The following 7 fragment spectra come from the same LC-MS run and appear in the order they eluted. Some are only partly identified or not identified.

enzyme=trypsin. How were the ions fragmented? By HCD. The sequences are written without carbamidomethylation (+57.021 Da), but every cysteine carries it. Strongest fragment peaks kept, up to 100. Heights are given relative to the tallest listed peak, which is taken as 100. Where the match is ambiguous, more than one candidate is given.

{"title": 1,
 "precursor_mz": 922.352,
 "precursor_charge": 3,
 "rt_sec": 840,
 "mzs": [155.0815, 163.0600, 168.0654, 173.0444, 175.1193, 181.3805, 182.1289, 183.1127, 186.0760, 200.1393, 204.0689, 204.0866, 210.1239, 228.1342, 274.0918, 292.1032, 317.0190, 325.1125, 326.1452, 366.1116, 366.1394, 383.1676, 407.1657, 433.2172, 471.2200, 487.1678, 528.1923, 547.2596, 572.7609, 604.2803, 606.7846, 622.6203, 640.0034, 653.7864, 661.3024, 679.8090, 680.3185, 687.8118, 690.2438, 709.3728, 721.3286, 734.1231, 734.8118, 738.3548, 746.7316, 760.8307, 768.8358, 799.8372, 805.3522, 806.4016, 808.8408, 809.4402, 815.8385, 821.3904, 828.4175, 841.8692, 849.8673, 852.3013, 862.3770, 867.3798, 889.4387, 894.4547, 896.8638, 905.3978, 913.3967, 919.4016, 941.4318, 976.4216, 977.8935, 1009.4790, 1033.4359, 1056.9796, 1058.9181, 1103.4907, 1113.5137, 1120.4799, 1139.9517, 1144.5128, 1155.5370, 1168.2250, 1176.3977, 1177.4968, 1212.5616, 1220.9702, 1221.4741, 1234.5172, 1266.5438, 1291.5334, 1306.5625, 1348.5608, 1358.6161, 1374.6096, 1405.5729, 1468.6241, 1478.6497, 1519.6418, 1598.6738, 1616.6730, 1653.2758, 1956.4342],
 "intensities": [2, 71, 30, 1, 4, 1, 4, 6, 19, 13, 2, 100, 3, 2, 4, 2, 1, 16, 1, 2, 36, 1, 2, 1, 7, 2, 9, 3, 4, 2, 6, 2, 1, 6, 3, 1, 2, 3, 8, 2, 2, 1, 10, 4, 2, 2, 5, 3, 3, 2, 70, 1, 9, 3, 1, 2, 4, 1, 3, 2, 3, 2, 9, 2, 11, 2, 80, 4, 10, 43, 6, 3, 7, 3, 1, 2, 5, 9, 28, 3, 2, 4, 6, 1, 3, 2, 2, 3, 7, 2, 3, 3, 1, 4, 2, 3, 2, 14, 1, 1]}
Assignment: EAGGSGGNNGSR, glycosylated (about 1703 Da of glycan, composition uncertain)
Confidence: probable, 90%
Alternatives: -
Matched peaks: HexNAc-2H2O (168.0654); y1 (175.1193); HexNAc-H2O (186.0760); HexNAc (204.0866); HexHexNAc (366.1394); y4 (433.2172); Hex2HexNAc (528.1923); y5 (547.2596); y6 (604.2803); y7 (661.3024); Y2^2+ (734.8118); y9 (805.3522); Y3^2+ (815.8385); y10 (862.3770); Y4^2+ (896.8638); Y5^2+ (977.8935); Y2 (1468.6241)

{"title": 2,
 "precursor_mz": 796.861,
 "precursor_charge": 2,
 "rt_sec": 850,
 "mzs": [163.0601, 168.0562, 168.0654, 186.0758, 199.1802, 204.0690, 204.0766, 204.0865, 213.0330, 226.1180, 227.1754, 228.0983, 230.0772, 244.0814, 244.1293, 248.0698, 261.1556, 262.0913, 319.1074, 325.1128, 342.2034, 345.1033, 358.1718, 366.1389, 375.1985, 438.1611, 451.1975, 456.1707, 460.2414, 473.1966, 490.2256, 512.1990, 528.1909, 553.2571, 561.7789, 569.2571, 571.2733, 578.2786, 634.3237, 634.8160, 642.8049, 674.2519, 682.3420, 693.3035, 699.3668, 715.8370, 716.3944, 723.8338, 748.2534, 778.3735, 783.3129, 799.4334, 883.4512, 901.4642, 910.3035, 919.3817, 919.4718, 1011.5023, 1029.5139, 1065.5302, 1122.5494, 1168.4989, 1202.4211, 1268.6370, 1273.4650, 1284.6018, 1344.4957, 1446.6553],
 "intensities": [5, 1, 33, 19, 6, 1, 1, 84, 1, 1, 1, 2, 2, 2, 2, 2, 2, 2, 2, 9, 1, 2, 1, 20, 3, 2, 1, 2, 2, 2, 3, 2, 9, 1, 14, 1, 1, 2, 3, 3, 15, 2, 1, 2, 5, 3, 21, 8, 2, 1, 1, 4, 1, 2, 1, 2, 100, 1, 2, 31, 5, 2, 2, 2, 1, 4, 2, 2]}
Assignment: DNKSRSR, glycosylated (about 730 Da of glycan, composition uncertain)
Confidence: probable, 90%
Alternatives: -
Matched peaks: HexNAc-2H2O (168.0654); HexNAc-H2O (186.0758); HexNAc (204.0865); b2 (230.0772); b3 (358.1718); HexHexNAc (366.1389); Hex2HexNAc (528.1909); Y2^2+ (634.8160); Y3^2+ (715.8370); Y1 (1065.5302)

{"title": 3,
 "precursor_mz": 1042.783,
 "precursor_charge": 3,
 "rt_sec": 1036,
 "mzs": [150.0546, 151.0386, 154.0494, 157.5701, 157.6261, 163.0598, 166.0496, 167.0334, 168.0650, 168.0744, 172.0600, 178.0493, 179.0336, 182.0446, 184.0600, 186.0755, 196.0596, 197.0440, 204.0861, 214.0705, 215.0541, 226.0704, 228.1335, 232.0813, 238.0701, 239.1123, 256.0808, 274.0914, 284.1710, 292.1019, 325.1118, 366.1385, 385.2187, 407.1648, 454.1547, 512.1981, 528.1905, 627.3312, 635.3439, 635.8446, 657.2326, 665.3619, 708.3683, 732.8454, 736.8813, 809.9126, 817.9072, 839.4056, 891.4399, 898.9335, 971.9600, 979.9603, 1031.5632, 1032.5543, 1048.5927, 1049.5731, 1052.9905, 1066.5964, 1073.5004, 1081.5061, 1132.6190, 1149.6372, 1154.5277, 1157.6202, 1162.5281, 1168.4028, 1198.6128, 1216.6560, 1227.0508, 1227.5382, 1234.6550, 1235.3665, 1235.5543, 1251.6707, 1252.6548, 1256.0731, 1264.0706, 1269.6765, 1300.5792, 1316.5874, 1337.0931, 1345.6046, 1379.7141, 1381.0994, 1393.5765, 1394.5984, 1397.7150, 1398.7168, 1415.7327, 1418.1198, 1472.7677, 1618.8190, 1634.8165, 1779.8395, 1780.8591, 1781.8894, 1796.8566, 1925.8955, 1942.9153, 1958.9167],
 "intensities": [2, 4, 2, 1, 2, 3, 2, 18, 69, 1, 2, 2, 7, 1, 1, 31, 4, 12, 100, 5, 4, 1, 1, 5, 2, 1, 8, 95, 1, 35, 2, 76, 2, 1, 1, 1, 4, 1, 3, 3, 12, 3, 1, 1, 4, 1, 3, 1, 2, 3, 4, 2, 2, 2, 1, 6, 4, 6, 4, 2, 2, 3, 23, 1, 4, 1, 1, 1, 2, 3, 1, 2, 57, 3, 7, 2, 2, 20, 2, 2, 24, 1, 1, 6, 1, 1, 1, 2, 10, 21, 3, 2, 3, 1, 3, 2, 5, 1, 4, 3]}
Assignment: no peptide assigned

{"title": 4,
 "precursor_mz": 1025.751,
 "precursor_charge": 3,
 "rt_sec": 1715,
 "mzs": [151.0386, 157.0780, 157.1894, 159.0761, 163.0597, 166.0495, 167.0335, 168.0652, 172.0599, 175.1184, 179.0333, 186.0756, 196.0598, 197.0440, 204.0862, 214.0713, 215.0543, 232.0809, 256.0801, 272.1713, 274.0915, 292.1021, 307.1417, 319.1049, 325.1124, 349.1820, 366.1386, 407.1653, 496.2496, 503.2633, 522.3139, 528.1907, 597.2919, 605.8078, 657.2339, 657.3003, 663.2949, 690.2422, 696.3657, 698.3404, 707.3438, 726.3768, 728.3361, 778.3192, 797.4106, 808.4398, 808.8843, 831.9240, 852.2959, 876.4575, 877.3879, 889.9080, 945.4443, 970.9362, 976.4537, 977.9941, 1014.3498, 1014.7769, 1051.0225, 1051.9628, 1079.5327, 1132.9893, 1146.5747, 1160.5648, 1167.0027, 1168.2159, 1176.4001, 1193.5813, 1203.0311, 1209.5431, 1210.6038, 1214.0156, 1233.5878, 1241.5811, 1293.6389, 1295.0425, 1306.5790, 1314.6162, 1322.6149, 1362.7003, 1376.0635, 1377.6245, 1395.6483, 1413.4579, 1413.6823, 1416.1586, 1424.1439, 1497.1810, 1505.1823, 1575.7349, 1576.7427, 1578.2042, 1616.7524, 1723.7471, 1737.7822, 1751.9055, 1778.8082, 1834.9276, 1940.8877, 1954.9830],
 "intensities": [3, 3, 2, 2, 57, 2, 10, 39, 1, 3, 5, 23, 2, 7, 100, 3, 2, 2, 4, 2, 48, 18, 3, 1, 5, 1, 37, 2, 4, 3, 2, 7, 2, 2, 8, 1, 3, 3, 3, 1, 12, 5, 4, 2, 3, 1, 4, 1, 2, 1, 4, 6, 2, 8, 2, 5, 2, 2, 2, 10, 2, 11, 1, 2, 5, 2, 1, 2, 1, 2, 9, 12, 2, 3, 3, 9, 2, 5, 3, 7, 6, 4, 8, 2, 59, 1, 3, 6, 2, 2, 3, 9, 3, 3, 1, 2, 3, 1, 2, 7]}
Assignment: GELNSTLFSSR, glycosylated (about 1865 Da of glycan, composition uncertain)
Confidence: probable, 90%
Alternatives: -
Matched peaks: a2 (159.0761); HexNAc-2H2O (168.0652); y1 (175.1184); HexNAc-H2O (186.0756); HexNAc (204.0862); y3 (349.1820); HexHexNAc (366.1386); y4 (496.2496); Hex2HexNAc (528.1907); Y0^2+ (605.8078); b7-NH3 (698.3404); Y1^2+ (707.3438); y7 (797.4106); Y2^2+ (808.8843); Y3^2+ (889.9080); Y4^2+ (970.9362); Y5^2+ (1051.9628); Y0 (1210.6038); Y1 (1413.6823); Y2 (1616.7524); Y3 (1778.8082); Y4 (1940.8877)

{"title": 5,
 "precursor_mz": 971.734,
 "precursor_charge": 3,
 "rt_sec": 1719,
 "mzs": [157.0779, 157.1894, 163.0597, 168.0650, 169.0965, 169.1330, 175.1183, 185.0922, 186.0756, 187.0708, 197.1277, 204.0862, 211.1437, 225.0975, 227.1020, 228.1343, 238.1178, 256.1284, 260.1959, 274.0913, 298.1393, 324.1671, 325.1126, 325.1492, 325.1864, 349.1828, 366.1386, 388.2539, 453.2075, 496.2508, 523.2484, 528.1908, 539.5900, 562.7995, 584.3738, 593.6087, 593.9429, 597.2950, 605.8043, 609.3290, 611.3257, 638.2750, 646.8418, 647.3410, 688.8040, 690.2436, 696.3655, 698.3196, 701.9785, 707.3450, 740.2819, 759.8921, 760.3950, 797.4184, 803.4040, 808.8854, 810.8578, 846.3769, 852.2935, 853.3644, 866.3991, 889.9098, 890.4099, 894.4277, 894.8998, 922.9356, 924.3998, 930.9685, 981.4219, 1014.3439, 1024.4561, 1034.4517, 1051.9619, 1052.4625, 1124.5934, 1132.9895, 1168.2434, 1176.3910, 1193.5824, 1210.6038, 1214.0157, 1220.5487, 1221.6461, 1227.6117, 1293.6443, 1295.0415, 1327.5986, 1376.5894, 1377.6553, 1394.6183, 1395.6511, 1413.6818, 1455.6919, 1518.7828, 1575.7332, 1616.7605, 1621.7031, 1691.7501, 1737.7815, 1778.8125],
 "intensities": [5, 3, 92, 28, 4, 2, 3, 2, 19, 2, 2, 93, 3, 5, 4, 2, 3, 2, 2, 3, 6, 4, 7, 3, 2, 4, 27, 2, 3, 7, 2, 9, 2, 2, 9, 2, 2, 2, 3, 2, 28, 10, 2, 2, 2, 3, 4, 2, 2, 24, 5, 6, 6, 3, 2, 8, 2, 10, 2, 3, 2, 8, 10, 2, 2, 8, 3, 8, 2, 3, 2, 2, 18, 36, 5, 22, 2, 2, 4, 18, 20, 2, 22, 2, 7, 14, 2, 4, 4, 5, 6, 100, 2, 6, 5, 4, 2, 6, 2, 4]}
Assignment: GELNSTLFSSR carrying about 1703 Da of N-glycan of unsettled composition
Confidence: probable, 90%
Alternatives: -
Matched peaks: HexNAc-2H2O (168.0650); y1 (175.1183); HexNAc-H2O (186.0756); b2 (187.0708); HexNAc (204.0862); int. LN (228.1343); y3 (349.1828); HexHexNAc (366.1386); y4 (496.2508); Hex2HexNAc (528.1908); Y2^3+ (539.5900); Y3^3+ (593.6087); Y3^3+ iso1 (593.9429); Y0^2+ (605.8043); y5 (609.3290); Y1^2+ (707.3450); y7 (797.4184); Y2^2+ (808.8854); Y3^2+ (889.9098); Y3^2+ iso1 (890.4099); y8-NH3 (894.4277); Y5^2+ (1051.9619); Y5^2+ iso1 (1052.4625); Y0 (1210.6038); Y1 (1413.6818); Y2 (1616.7605); Y3 (1778.8125)

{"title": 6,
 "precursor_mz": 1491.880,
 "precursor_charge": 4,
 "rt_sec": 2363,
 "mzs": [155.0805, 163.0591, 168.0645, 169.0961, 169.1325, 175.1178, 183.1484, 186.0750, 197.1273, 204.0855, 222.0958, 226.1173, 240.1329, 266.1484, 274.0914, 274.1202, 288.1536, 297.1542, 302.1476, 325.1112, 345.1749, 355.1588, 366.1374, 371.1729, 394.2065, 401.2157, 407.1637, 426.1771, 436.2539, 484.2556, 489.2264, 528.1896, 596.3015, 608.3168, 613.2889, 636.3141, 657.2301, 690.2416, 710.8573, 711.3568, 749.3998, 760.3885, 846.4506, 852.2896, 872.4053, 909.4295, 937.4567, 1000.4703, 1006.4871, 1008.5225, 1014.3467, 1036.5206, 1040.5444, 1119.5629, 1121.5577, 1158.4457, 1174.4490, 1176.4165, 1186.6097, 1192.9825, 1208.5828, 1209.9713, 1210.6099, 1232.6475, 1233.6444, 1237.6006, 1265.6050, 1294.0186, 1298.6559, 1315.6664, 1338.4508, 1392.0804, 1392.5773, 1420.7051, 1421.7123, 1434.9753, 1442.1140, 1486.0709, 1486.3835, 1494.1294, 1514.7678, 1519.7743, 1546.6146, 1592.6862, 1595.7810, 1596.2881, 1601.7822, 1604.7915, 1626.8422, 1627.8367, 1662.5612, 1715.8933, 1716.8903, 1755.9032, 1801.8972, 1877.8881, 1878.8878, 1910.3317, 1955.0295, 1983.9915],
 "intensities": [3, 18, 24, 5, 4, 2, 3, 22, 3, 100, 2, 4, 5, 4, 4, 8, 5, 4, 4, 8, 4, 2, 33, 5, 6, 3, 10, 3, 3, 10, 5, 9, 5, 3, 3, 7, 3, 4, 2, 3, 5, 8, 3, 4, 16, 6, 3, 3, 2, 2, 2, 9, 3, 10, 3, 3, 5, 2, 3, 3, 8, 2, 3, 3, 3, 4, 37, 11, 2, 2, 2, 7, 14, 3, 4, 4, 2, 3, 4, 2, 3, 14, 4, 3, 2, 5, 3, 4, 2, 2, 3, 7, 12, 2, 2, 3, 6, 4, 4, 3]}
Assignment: no confident match

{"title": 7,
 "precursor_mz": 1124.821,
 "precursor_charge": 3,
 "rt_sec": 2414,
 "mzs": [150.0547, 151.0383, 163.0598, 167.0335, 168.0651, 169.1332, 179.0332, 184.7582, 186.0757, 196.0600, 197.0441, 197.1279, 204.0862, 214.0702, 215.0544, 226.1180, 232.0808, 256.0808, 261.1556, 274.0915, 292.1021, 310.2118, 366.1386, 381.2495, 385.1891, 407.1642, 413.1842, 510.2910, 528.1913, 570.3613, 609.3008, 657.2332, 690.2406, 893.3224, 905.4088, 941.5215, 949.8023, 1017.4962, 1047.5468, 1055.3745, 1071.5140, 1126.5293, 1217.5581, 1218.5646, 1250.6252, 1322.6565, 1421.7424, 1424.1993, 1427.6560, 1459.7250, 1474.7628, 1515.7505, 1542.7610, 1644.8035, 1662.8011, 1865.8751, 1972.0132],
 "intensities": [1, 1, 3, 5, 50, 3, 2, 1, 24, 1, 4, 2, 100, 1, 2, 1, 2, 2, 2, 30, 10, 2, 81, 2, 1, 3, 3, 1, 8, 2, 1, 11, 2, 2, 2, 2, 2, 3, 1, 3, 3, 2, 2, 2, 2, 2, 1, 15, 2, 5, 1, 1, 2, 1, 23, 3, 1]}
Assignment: none found